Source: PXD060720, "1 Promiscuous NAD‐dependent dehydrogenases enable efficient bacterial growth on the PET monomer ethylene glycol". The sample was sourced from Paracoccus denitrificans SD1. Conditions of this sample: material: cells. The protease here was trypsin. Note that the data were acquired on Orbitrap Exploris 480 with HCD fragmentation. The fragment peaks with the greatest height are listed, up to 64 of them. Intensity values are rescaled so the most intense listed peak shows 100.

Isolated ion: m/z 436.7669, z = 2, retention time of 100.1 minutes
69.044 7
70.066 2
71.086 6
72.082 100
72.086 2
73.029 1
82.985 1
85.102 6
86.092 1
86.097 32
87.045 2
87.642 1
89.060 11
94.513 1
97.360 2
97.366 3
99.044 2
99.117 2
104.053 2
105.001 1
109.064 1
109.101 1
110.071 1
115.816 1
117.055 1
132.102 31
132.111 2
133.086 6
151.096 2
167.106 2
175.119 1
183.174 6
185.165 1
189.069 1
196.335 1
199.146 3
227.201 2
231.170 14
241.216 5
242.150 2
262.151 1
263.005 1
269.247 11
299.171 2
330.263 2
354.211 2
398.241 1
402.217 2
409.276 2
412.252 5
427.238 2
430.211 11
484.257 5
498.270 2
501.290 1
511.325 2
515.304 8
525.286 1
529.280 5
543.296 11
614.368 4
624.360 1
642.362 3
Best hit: MGLGAIVVL 0.99
Modifications: none | Calculated monoisotopic mass: 871.5201 Da | Bond coverage: 5 of 8 | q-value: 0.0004 | From protein: Succinate dehydrogenase hydrophobic membrane anchor subunit (sdhD, Q59660) | Protein's organism: Paracoccus denitrificans | Neutral mass: 871.519 Da
Peaks accounted for:
  72.082 immonium V
  86.097 immonium L/I
  104.053 immonium M
  132.102 y1
  189.069 b2
  231.170 y2
  242.150 LGA internal
  299.171 GLGA internal
  402.217 a5
  430.211 b5
  515.304 a6
  525.286 b6-H2O
  543.296 b6
  614.368 a7
  624.360 b7-H2O
  642.362 b7